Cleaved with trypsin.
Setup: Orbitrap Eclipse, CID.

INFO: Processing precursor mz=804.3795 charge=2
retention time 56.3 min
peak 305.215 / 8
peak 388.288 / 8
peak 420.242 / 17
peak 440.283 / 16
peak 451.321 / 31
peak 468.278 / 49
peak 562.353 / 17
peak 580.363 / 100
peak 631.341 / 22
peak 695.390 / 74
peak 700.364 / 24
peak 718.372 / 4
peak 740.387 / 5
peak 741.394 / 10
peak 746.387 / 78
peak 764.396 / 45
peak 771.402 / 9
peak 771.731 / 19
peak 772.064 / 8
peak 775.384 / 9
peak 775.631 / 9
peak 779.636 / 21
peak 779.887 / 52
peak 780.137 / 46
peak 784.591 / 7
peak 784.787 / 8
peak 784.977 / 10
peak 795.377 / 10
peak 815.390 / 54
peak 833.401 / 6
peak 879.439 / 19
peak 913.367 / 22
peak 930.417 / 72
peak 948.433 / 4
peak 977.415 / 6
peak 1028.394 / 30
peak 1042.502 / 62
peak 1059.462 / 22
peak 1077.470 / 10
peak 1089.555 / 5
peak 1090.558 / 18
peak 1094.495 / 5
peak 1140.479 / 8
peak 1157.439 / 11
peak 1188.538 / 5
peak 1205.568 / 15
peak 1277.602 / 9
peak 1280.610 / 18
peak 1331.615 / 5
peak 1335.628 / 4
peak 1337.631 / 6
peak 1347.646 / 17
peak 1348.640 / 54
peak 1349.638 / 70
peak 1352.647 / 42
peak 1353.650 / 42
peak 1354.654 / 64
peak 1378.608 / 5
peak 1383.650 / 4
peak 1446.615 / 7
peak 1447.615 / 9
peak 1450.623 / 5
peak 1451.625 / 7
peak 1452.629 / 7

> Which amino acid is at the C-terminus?
Lysine, symbol K.

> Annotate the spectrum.
451.321 = y1+, 580.363 = y2+, 695.390 = y3+, 977.415 = y5+, 1140.479 = y6+, 468.278 = b1+, 631.341 = b2+, 913.367 = b4+, 1028.394 = b5+, 1157.439 = b6+, 562.353 = y2-H2O+, 879.439 = y5-H3PO4+, 1042.502 = y6-H3PO4+, 700.364 = b3-H3PO4+, 815.390 = b4-H3PO4+, 930.417 = b5-H3PO4+, 1059.462 = b6-H3PO4+, 440.283 = a1+, 795.377 = precursor-H2O++, 305.215 = intact tag

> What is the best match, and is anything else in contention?
(tmtpro)-YYS(ph)DDEK(tmtpro) [0.99]

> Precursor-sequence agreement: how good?
Theory gives m/z 804.3779; the error is then +1.9 ppm.

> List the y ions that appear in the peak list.
y1, y2, y3, y5 and y6.

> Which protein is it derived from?
Uncharacterized protein (PF3D7_0521000, Q8I3Q2), residues 162 to 168.

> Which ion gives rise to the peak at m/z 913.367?
At m/z 913.367 the ion is b4+, which denotes the first 4 residues (YYSD), charge 1+.